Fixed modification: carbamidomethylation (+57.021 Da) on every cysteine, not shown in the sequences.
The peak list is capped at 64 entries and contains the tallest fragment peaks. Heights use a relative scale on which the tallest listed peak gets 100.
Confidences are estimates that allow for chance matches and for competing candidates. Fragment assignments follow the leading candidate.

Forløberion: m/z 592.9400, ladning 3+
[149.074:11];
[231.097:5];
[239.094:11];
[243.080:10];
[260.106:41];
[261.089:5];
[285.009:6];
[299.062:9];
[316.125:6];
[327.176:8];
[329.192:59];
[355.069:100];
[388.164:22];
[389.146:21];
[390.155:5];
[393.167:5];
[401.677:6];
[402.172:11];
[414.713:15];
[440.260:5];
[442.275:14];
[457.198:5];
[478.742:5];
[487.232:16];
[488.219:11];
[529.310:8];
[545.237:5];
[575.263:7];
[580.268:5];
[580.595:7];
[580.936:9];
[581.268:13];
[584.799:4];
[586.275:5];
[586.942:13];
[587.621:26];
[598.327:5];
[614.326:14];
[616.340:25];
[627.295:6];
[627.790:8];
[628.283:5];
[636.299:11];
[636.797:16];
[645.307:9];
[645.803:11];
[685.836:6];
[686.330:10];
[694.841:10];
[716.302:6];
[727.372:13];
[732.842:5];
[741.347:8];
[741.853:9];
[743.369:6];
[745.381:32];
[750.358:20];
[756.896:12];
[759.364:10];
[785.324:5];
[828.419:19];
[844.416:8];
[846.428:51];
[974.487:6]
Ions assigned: y3 at 329.192 | y4 at 442.275 | y5 at 529.310 | y6 at 616.340 | y7 at 745.381 | y8 at 846.428 | y9 at 974.487 | y13++ at 645.307 | y14++ at 694.841 | y15++ at 759.364 | b2 at 260.106 | b3 at 389.146 | b4 at 488.219 | b5 at 545.237 | b7 at 716.302 | y6-H2O at 598.327 | y7-H2O at 727.372 | y8-H2O at 828.419 | y8-H2O++ at 414.713 | y9-H2O++ at 478.742 | y13-H2O++ at 636.299 | y13-NH3++ at 636.797 | y14-H2O++ at 685.836 | y14-NH3++ at 686.330 | y15-H2O++ at 750.358 | b2-NH3 at 243.080 | b8-H2O at 785.324 | precursor-H2O+++ at 586.942 | int. TE at 231.097 | int. GGNS at 316.125 | y13++ M+1 at 645.803
Ranked matches:
1. MQQ(deam)VGGNSQTESSLPGR | 80%
2. MQQVGGN(deam)SQTESSLPGR | 15%
3. MQ(deam)QVGGNSQTESSLPGR | 5%
Protein: C-Jun-amino-terminal kinase-interacting protein 3 (MAPK8IP3, Q9UPT6)
Observed mass: 1775.798 Da

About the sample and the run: The sample analysed here came from Homo sapiens. For digestion, trypsin was used. The method of fragmentation was HCD.